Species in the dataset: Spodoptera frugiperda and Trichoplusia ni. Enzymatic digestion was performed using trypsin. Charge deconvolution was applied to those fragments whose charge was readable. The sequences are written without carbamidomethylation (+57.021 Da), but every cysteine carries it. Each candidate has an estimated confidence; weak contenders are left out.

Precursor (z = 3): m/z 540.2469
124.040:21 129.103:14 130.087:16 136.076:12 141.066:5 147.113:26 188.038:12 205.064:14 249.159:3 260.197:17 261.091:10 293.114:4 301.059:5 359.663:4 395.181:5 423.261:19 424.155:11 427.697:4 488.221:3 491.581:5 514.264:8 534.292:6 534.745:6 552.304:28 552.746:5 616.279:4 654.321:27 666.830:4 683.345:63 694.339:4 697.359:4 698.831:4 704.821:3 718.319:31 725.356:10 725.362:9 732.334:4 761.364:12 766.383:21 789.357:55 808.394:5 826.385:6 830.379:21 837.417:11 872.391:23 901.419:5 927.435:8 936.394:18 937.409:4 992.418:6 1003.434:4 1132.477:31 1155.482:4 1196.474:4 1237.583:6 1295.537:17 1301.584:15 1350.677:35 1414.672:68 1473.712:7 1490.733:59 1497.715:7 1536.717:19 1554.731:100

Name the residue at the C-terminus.
Lysine (K)

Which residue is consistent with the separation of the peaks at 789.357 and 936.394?
That is a gap of 147.037, so it matches methionine (M) with oxidation (residue mass 147.035).

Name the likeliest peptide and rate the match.
- GM(ox)LREDAM(ox)MEYLK: 99%

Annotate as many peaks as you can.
[(129.10, "y1-H2O"), (130.09, "y1-NH3"), (136.08, "imm(Y)"), (141.07, "b2-CH4SO"), (147.11, "y1"), (205.06, "b2"), (260.20, "y2"), (261.09, "int ME"), (293.11, "int EY"), (359.66, "b6++"), (395.18, "b7++"), (423.26, "y3"), (424.16, "int MEY"), (514.26, "int LRED"), (534.29, "y4-H2O"), (552.30, "y4"), (654.32, "b6-CH4SO"), (683.35, "y5"), (698.83, "y11-H2O++"), (718.32, "b6"), (725.36, "b7-CH4SO"), (761.36, "a7"), (766.38, "y6-CH4SO"), (789.36, "b7"), (830.38, "y6"), (837.42, "y7-CH4SO"), (872.39, "b8-CH4SO"), (901.42, "y7"), (936.39, "b8"), (1003.43, "b9-CH4SO"), (1132.48, "b10-CH4SO"), (1196.47, "b10"), (1237.58, "y10-CH4SO"), (1295.54, "b11-CH4SO"), (1301.58, "y10"), (1350.68, "y11-CH4SO"), (1414.67, "y11"), (1497.72, "y12-CH4SO")]